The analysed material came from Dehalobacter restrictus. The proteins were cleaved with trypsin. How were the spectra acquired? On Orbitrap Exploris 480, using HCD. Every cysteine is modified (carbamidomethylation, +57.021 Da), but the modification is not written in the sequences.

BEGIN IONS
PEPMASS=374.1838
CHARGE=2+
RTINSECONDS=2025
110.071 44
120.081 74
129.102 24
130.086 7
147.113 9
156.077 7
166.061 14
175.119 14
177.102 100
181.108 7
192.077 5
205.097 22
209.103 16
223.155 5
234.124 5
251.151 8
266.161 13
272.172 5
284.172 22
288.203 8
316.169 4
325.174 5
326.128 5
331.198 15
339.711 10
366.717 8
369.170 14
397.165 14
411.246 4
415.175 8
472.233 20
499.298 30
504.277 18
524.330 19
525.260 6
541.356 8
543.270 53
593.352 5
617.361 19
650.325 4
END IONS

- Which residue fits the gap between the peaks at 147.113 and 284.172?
  With a residue mass of 137.059, histidine (H) matches the gap of 137.059.

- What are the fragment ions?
  110.071,imm. H
120.081,imm. F
129.102,y1-H2O
130.086,y1-NH3
147.113,y1
177.102,a2
205.097,b2
266.161,y2-H2O
284.172,y2
326.128,GMH internal
397.165,AGMH internal
472.233,y4
543.270,y5

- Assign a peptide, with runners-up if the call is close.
  GFAGMHK
Confidence in the match: 95%
Competing matches: n/a